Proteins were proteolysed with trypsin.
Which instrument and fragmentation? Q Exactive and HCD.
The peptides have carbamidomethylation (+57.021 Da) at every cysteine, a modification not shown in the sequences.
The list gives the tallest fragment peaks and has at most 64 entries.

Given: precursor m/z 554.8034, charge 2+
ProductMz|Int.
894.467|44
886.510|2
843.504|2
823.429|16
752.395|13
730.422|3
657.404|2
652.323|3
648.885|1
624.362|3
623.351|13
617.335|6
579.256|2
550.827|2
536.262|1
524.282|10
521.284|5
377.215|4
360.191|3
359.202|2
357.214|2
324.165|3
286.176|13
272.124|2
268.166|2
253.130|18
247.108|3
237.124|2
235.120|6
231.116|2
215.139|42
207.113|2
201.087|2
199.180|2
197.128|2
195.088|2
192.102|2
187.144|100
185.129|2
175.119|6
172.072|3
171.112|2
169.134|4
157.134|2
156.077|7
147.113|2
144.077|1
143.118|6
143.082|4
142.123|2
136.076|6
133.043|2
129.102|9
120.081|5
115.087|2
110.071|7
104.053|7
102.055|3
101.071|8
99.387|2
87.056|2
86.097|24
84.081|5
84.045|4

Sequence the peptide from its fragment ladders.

Precursor at m/z 554.8034 and 2+, hence neutral mass 1107.592 Da.

Reading the y ions from the C-terminus, with water plus a proton (19.018) as the start:
y1 175.119: +156.101 = R
y3 377.215: +202.096 = tentatively A + M, or T + T, order unknown
y4 524.282: +147.067 = F
y5 623.351: +99.069 = V
y6 752.395: +129.044 = E
y7 823.429: +71.034 = A
y8 894.467: +71.038 = A
What is left from the last y ion to MH+: 214.13 = tentatively L/I + T, order unknown

b series, N-terminal end first, starting from the mass of a proton (1.007):
b2 215.139: +214.132 = tentatively L/I + T, order unknown
b3 286.176: +71.037 = A
b4 357.214: +71.038 = A

What the steps support is <214.132>AAEVF<202.096>R; they leave the rest open.

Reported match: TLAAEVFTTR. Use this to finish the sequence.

- TL: calculated 214.132, observed 214.132
- TT: calculated 202.095, observed 202.096
The peptide's calculated mass is 1107.592 Da.

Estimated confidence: 0.99
Marked peaks: 84.05 imm E-H2O | 86.10 imm L/I | 102.06 imm E | 115.09 int. AA-CO | 120.08 imm F | 143.08 int. AA | 157.13 int. LA-CO | 175.12 y1 | 185.13 int. LA | 187.14 a2 | 197.13 b2-H2O | 201.09 int. AE | 215.14 b2 | 268.17 b3-H2O | 272.12 int. AAE | 286.18 b3 | 357.21 b4 | 359.20 y3-H2O | 360.19 y3-NH3 | 377.22 y3 | 524.28 y4 | 623.35 y5 | 752.40 y6 | 823.43 y7 | 894.47 y8